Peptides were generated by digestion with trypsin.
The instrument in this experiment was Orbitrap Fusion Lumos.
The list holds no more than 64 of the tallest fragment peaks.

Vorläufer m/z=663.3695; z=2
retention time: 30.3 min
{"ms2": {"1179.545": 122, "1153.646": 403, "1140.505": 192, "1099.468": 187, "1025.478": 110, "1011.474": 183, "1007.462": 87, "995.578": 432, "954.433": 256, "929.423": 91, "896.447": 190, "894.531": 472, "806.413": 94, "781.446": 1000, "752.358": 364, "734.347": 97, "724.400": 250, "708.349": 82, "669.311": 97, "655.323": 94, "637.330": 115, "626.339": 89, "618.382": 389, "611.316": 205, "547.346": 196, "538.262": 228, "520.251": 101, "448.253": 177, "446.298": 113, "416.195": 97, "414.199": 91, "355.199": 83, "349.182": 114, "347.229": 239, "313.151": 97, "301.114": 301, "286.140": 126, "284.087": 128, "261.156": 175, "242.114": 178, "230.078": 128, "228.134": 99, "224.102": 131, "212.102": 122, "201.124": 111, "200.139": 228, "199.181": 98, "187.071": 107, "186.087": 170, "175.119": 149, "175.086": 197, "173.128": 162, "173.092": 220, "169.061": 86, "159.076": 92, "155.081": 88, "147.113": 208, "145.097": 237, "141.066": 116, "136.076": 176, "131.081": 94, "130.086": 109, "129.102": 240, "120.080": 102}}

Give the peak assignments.
m/z 147.113: y1
m/z 347.229: y3
m/z 446.298: y4
m/z 547.346: y5
m/z 618.382: y6
m/z 781.446: y7
m/z 894.531: y8
m/z 995.578: y9
m/z 1153.646: y11
m/z 173.092: b2
m/z 129.102: y1-H2O
m/z 130.086: y1-NH3
m/z 155.081: b2-H2O
m/z 212.102: b3-H2O
m/z 313.151: b4-H2O
m/z 414.199: b5-H2O
m/z 145.097: a2
m/z 131.081: internal TG-CO
m/z 141.066: internal TG-H2O
m/z 159.076: internal TG
m/z 173.128: internal TV-CO
m/z 201.124: internal TV
m/z 136.076: immonium Y

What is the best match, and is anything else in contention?
ATGTTLYATVTVK (confidence 99%)

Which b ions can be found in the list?
b2.

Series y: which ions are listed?
y1, y3, y4, y5, y6, y7, y8, y9 and y11.